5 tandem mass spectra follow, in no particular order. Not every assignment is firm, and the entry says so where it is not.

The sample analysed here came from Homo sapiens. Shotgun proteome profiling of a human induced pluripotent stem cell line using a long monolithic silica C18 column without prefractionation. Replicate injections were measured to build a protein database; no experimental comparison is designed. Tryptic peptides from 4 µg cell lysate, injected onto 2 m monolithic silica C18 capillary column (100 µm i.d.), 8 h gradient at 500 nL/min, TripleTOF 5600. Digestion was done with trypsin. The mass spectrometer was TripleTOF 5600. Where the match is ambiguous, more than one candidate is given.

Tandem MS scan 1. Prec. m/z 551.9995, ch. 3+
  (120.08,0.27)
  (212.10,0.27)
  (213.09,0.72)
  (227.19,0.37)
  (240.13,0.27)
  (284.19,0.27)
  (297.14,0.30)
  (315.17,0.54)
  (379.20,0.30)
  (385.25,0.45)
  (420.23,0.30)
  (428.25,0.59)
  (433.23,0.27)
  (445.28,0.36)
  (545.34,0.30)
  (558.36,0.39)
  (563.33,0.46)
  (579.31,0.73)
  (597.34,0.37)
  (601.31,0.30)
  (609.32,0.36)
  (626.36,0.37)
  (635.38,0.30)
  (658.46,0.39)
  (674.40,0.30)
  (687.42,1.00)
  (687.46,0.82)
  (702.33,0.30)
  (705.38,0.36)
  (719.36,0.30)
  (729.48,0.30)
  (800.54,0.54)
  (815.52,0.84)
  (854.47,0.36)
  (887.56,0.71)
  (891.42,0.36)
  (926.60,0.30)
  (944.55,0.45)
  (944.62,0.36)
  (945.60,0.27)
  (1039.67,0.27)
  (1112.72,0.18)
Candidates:
  LLGTPDIGSISNLLIK (good, 90%)
Calculated monoisotopic mass: 1652.9713 Da
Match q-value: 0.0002
Species: Homo sapiens
Neutral mass: 1652.977 Da
Order not shown by the fragments: L1-T4, P5-D6, I7-G8, S11-K16
Fragment assignments:
  (120.08,0.27) (?)
  (212.10,0.27) (?)
  (213.09,0.72) (?)
  (227.19,0.37) (?)
  (240.13,0.27) (?)
  (284.19,0.27) (?)
  (297.14,0.30) (?)
  (315.17,0.54) (internal-ISN)
  (379.20,0.30) (?)
  (385.25,0.45) (b4)
  (420.23,0.30) (?)
  (428.25,0.59) (?)
  (433.23,0.27) (?)
  (445.28,0.36) (?)
  (545.34,0.30) (?)
  (558.36,0.39) (?)
  (563.33,0.46) (?)
  (579.31,0.73) (b6-H2O)
  (597.34,0.37) (b6)
  (601.31,0.30) (?)
  (609.32,0.36) (?)
  (626.36,0.37) (?)
  (635.38,0.30) (y12^2+)
  (658.46,0.39) (?)
  (674.40,0.30) (?)
  (687.42,1.00) (?)
  (687.46,0.82) (y6)
  (702.33,0.30) (?)
  (705.38,0.36) (?)
  (719.36,0.30) (?)
  (729.48,0.30) (?)
  (800.54,0.54) (y7)
  (815.52,0.84) (?)
  (854.47,0.36) (b9)
  (887.56,0.71) (y8)
  (891.42,0.36) (?)
  (926.60,0.30) (?)
  (944.55,0.45) (?)
  (944.62,0.36) (?)
  (945.60,0.27) (?)
  (1039.67,0.27) (y10-H2O)
  (1112.72,0.18) (?)

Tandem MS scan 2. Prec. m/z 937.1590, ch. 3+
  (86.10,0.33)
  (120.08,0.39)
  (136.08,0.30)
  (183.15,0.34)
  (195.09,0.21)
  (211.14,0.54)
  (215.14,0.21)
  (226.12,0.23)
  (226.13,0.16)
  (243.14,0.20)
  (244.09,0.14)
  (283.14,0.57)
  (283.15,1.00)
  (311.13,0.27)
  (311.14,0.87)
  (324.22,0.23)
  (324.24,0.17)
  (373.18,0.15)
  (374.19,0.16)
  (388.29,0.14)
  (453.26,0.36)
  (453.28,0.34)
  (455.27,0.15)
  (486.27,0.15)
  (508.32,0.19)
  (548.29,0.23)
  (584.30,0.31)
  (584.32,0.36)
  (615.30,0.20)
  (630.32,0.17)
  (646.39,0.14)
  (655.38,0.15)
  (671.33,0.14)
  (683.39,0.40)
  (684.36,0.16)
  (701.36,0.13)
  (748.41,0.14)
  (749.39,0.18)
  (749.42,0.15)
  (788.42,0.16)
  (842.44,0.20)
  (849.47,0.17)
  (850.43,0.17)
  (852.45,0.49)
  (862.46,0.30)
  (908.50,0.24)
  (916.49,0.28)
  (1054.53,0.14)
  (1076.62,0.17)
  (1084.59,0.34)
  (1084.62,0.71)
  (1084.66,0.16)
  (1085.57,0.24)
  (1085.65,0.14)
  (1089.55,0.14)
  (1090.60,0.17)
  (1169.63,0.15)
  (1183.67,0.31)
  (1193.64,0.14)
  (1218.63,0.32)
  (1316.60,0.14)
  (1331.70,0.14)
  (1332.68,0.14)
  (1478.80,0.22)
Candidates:
  YFLPIIEMVPQFLENLTDEELKK (good, 90%)
Calculated monoisotopic mass: 2808.4660 Da
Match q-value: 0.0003
Species: Homo sapiens
Neutral mass: 2808.455 Da
Order not shown by the fragments: Y1-F2, P4-V9, P10-Q11, E14-L16, T17-D18, L21-K23
Fragment assignments:
  (86.10,0.33) (immonium L/I)
  (120.08,0.39) (immonium F)
  (136.08,0.30) (?)
  (183.15,0.34) (?)
  (195.09,0.21) (?)
  (211.14,0.54) (?)
  (215.14,0.21) (?)
  (226.12,0.23) (?)
  (226.13,0.16) (?)
  (243.14,0.20) (?)
  (244.09,0.14) (?)
  (283.14,0.57) (a2)
  (283.15,1.00) (?)
  (311.13,0.27) (?)
  (311.14,0.87) (b2)
  (324.22,0.23) (?)
  (324.24,0.17) (?)
  (373.18,0.15) (?)
  (374.19,0.16) (?)
  (388.29,0.14) (y3)
  (453.26,0.36) (?)
  (453.28,0.34) (?)
  (455.27,0.15) (?)
  (486.27,0.15) (?)
  (508.32,0.19) (?)
  (548.29,0.23) (?)
  (584.30,0.31) (?)
  (584.32,0.36) (?)
  (615.30,0.20) (?)
  (630.32,0.17) (?)
  (646.39,0.14) (y5)
  (655.38,0.15) (?)
  (671.33,0.14) (?)
  (683.39,0.40) (?)
  (684.36,0.16) (?)
  (701.36,0.13) (?)
  (748.41,0.14) (?)
  (749.39,0.18) (?)
  (749.42,0.15) (?)
  (788.42,0.16) (?)
  (842.44,0.20) (?)
  (849.47,0.17) (?)
  (850.43,0.17) (?)
  (852.45,0.49) (y14^2+)
  (862.46,0.30) (y7)
  (908.50,0.24) (?)
  (916.49,0.28) (?)
  (1054.53,0.14) (?)
  (1076.62,0.17) (?)
  (1084.59,0.34) (?)
  (1084.62,0.71) (?)
  (1084.66,0.16) (?)
  (1085.57,0.24) (?)
  (1085.65,0.14) (?)
  (1089.55,0.14) (?)
  (1090.60,0.17) (?)
  (1169.63,0.15) (?)
  (1183.67,0.31) (?)
  (1193.64,0.14) (y20^2+)
  (1218.63,0.32) (y10)
  (1316.60,0.14) (?)
  (1331.70,0.14) (b11)
  (1332.68,0.14) (?)
  (1478.80,0.22) (b12)

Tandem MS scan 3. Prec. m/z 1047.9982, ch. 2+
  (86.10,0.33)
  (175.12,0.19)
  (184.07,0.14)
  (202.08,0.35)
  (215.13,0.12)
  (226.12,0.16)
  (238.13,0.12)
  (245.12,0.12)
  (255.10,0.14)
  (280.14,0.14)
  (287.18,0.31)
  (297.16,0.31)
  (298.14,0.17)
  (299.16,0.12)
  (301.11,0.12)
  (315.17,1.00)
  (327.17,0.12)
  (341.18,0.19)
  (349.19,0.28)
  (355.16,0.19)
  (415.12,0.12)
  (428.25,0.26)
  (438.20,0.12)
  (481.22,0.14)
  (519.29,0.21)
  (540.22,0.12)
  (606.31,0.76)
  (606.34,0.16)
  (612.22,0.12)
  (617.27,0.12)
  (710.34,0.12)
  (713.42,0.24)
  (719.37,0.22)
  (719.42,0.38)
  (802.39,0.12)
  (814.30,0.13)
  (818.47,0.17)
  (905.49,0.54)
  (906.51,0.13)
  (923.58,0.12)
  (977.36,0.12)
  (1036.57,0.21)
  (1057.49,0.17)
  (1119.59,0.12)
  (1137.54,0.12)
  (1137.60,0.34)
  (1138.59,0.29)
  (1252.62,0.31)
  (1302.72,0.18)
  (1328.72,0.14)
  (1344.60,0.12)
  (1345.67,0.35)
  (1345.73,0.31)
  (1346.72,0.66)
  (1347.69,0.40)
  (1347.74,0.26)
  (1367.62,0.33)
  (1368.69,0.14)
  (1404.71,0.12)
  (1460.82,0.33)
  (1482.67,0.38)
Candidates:
  NSLLAGGDDDTMSVISGISSR (firm, 99%)
Calculated monoisotopic mass: 2093.9899 Da
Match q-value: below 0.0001
Species: Homo sapiens
Neutral mass: 2093.982 Da
Order not shown by the fragments: N1-S2, A5-G7, T11-M12, V14-I15, G17-S20
Fragment assignments:
  (86.10,0.33) (?)
  (175.12,0.19) (y1)
  (184.07,0.14) (b2-H2O)
  (202.08,0.35) (b2)
  (215.13,0.12) (?)
  (226.12,0.16) (?)
  (238.13,0.12) (?)
  (245.12,0.12) (y2-NH3)
  (255.10,0.14) (?)
  (280.14,0.14) (?)
  (287.18,0.31) (?)
  (297.16,0.31) (?)
  (298.14,0.17) (b3-NH3)
  (299.16,0.12) (?)
  (301.11,0.12) (internal-AGGD)
  (315.17,1.00) (b3)
  (327.17,0.12) (?)
  (341.18,0.19) (?)
  (349.19,0.28) (?)
  (355.16,0.19) (?)
  (415.12,0.12) (?)
  (428.25,0.26) (b4)
  (438.20,0.12) (?)
  (481.22,0.14) (?)
  (519.29,0.21) (y5)
  (540.22,0.12) (?)
  (606.31,0.76) (y6)
  (606.34,0.16) (?)
  (612.22,0.12) (?)
  (617.27,0.12) (?)
  (710.34,0.12) (b8-H2O)
  (713.42,0.24) (?)
  (719.37,0.22) (?)
  (719.42,0.38) (?)
  (802.39,0.12) (?)
  (814.30,0.13) (?)
  (818.47,0.17) (y8)
  (905.49,0.54) (y9)
  (906.51,0.13) (?)
  (923.58,0.12) (?)
  (977.36,0.12) (?)
  (1036.57,0.21) (?)
  (1057.49,0.17) (?)
  (1119.59,0.12) (y11-H2O)
  (1137.54,0.12) (?)
  (1137.60,0.34) (y11)
  (1138.59,0.29) (?)
  (1252.62,0.31) (y12)
  (1302.72,0.18) (?)
  (1328.72,0.14) (?)
  (1344.60,0.12) (?)
  (1345.67,0.35) (?)
  (1345.73,0.31) (?)
  (1346.72,0.66) (?)
  (1347.69,0.40) (?)
  (1347.74,0.26) (?)
  (1367.62,0.33) (?)
  (1368.69,0.14) (?)
  (1404.71,0.12) (?)
  (1460.82,0.33) (?)
  (1482.67,0.38) (y14)

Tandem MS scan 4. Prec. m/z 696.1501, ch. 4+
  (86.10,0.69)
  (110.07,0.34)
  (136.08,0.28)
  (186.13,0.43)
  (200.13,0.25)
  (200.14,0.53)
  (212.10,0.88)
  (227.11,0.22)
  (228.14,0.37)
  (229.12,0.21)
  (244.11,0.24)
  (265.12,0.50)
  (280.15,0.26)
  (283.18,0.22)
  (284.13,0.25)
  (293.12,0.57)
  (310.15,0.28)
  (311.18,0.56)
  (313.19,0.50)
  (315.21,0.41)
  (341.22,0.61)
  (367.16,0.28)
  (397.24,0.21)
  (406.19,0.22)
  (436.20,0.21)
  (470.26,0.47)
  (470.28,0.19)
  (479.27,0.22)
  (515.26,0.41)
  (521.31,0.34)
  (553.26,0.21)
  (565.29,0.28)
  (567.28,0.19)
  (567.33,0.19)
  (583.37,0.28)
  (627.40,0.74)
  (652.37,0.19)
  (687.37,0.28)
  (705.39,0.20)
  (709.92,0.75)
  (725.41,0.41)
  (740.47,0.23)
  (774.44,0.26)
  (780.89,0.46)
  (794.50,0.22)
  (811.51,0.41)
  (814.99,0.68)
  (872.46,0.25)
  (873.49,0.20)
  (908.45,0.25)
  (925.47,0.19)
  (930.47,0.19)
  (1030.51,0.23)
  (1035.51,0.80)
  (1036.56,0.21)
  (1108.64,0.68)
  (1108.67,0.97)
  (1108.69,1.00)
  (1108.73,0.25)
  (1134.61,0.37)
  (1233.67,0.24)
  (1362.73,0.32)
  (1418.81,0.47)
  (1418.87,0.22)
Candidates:
  NLLEISGPETVPLPNVPSIALPSKPAK (good, 90%)
Calculated monoisotopic mass: 2780.5688 Da
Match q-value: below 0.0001
Species: Homo sapiens
Neutral mass: 2780.571 Da
Order not shown by the fragments: N1-L2, I5-V11, P12-L13, P14-V16, P17-I19, L21-K24, P25-K27
Fragment assignments:
  (86.10,0.69) (immonium L/I)
  (110.07,0.34) (?)
  (136.08,0.28) (?)
  (186.13,0.43) (?)
  (200.13,0.25) (?)
  (200.14,0.53) (a2)
  (212.10,0.88) (?)
  (227.11,0.22) (?)
  (228.14,0.37) (b2)
  (229.12,0.21) (?)
  (244.11,0.24) (?)
  (265.12,0.50) (?)
  (280.15,0.26) (?)
  (283.18,0.22) (?)
  (284.13,0.25) (?)
  (293.12,0.57) (?)
  (310.15,0.28) (?)
  (311.18,0.56) (?)
  (313.19,0.50) (internal-PSK)
  (315.21,0.41) (y3)
  (341.22,0.61) (b3)
  (367.16,0.28) (?)
  (397.24,0.21) (?)
  (406.19,0.22) (?)
  (436.20,0.21) (?)
  (470.26,0.47) (b4)
  (470.28,0.19) (?)
  (479.27,0.22) (?)
  (515.26,0.41) (?)
  (521.31,0.34) (internal-PLPNV)
  (553.26,0.21) (?)
  (565.29,0.28) (?)
  (567.28,0.19) (?)
  (567.33,0.19) (?)
  (583.37,0.28) (?)
  (627.40,0.74) (?)
  (652.37,0.19) (b6-H2O)
  (687.37,0.28) (?)
  (705.39,0.20) (?)
  (709.92,0.75) (y14^2+)
  (725.41,0.41) (?)
  (740.47,0.23) (y7)
  (774.44,0.26) (?)
  (780.89,0.46) (?)
  (794.50,0.22) (?)
  (811.51,0.41) (y8)
  (814.99,0.68) (y16^2+)
  (872.46,0.25) (?)
  (873.49,0.20) (?)
  (908.45,0.25) (?)
  (925.47,0.19) (?)
  (930.47,0.19) (?)
  (1030.51,0.23) (?)
  (1035.51,0.80) (?)
  (1036.56,0.21) (?)
  (1108.64,0.68) (?)
  (1108.67,0.97) (y11)
  (1108.69,1.00) (?)
  (1108.73,0.25) (?)
  (1134.61,0.37) (?)
  (1233.67,0.24) (?)
  (1362.73,0.32) (?)
  (1418.81,0.47) (y14)
  (1418.87,0.22) (?)

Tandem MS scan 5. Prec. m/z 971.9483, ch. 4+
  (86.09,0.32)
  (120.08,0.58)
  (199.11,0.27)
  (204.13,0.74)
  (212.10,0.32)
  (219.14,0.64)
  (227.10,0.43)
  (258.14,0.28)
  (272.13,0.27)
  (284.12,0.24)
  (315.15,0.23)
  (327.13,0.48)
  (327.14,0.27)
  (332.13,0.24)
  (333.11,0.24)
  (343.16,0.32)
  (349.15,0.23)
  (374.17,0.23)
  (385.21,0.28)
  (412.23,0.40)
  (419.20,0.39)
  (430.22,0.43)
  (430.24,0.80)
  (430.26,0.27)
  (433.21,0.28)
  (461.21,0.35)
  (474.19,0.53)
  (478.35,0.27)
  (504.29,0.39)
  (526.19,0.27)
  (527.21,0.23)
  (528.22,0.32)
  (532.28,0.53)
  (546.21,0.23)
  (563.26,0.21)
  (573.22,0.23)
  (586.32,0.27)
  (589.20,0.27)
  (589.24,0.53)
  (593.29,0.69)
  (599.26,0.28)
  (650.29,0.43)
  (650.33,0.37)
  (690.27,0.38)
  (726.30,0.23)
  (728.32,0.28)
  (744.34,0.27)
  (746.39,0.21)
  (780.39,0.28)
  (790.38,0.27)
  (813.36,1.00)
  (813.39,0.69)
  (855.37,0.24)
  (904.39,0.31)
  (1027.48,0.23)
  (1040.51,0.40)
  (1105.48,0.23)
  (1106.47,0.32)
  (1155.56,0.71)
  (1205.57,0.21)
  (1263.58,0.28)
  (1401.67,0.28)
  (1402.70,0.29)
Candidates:
  FVDGIVDNEDGVTPNDFDFSVSNFVDNLYGYPEGK (tentative, 60%)
Neutral mass: 3883.764 Da
Fragment assignments:
  (86.09,0.32) (immonium L/I)
  (120.08,0.58) (immonium F)
  (199.11,0.27) (?)
  (204.13,0.74) (y2)
  (212.10,0.32) (?)
  (219.14,0.64) (?)
  (227.10,0.43) (?)
  (258.14,0.28) (?)
  (272.13,0.27) (?)
  (284.12,0.24) (?)
  (315.15,0.23) (?)
  (327.13,0.48) (internal-PND)
  (327.14,0.27) (?)
  (332.13,0.24) (?)
  (333.11,0.24) (?)
  (343.16,0.32) (internal-DNL)
  (349.15,0.23) (?)
  (374.17,0.23) (?)
  (385.21,0.28) (internal-VDGI)
  (412.23,0.40) (y4-H2O)
  (419.20,0.39) (b4)
  (430.22,0.43) (?)
  (430.24,0.80) (y4)
  (430.26,0.27) (?)
  (433.21,0.28) (?)
  (461.21,0.35) (?)
  (474.19,0.53) (?)
  (478.35,0.27) (?)
  (504.29,0.39) (?)
  (526.19,0.27) (?)
  (527.21,0.23) (?)
  (528.22,0.32) (?)
  (532.28,0.53) (b5)
  (546.21,0.23) (?)
  (563.26,0.21) (?)
  (573.22,0.23) (?)
  (586.32,0.27) (?)
  (589.20,0.27) (?)
  (589.24,0.53) (?)
  (593.29,0.69) (y5)
  (599.26,0.28) (?)
  (650.29,0.43) (?)
  (650.33,0.37) (?)
  (690.27,0.38) (?)
  (726.30,0.23) (?)
  (728.32,0.28) (?)
  (744.34,0.27) (?)
  (746.39,0.21) (?)
  (780.39,0.28) (?)
  (790.38,0.27) (?)
  (813.36,1.00) (y7)
  (813.39,0.69) (?)
  (855.37,0.24) (?)
  (904.39,0.31) (?)
  (1027.48,0.23) (?)
  (1040.51,0.40) (y9)
  (1105.48,0.23) (?)
  (1106.47,0.32) (?)
  (1155.56,0.71) (?)
  (1205.57,0.21) (?)
  (1263.58,0.28) (?)
  (1401.67,0.28) (y12)
  (1402.70,0.29) (?)